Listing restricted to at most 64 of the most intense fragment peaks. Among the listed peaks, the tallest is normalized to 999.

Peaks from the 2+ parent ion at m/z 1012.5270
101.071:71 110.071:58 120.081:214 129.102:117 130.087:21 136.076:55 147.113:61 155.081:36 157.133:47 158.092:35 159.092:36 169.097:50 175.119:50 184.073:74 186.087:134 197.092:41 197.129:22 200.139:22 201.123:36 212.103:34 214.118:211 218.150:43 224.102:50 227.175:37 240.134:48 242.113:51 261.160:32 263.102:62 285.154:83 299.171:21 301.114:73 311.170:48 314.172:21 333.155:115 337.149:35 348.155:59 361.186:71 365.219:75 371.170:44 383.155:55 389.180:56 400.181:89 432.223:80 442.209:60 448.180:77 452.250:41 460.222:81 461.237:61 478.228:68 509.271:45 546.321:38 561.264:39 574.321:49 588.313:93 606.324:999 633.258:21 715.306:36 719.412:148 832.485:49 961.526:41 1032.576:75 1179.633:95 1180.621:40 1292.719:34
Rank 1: VNADFGQIFAELLPGSFAK 0.99
Modified residues: none | Calculated monoisotopic mass: 2023.0415 Da | Precursor error: -1.0 ppm | Explained intensity: 78% | Backbone bonds with an ion: 15 of 18 | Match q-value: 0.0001 | Protein: Structural maintenance of chromosomes protein (NCU07679, Q7S9M2) | Location: 1039-1057 | Taxon: Neurospora crassa | Stretches of unproven order: V1-N2, F5-Q7
Fragment assignments: 101.071 = imm Q | 120.081 = imm F | 129.102 = y_1-H2O | 130.087 = y_1-NH3 | 147.113 = y_1 | 155.081 = int PG | 158.092 = int NA-CO | 186.087 = int NA | 197.092 = b_2-NH3 | 200.139 = y_2-H2O | 201.123 = y_2-NH3 | 214.118 = b_2 | 218.150 = y_2 | 224.102 = int PGS-H2O | 227.175 = int LL | 242.113 = int PGS | 261.160 = int IF | 263.102 = int DF | 285.154 = b_3 | 299.171 = int GQI | 301.114 = int NAD | 314.172 = int AEL | 333.155 = int FGQ | 348.155 = int FAE | 365.219 = y_3 | 383.155 = b_4-NH3 | 389.180 = int PGSF | 400.181 = b_4 | 448.180 = int NADF | 452.250 = y_4 | 460.222 = int PGSFA | 461.237 = int IFAE | 509.271 = y_5 | 588.313 = y_6-H2O | 606.324 = y_6 | 715.306 = b_7-NH3 | 719.412 = y_7 | 832.485 = y_8 | 961.526 = y_9 | 1032.576 = y_10 | 1179.633 = y_11 | 1292.719 = y_12

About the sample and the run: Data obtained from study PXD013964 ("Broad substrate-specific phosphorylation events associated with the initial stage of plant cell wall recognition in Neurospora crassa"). The sample analysed here came from Neurospora crassa. Sample conditions: strain: FGSC 2489; genotype: wild type; medium: Vogel's salts, pre-grown on 2% sucrose; treatment: glucomannodextrins; dose: 2 mM; time: 2 minute. Digestion protease: trypsin. Mass spectrometer used: Q Exactive.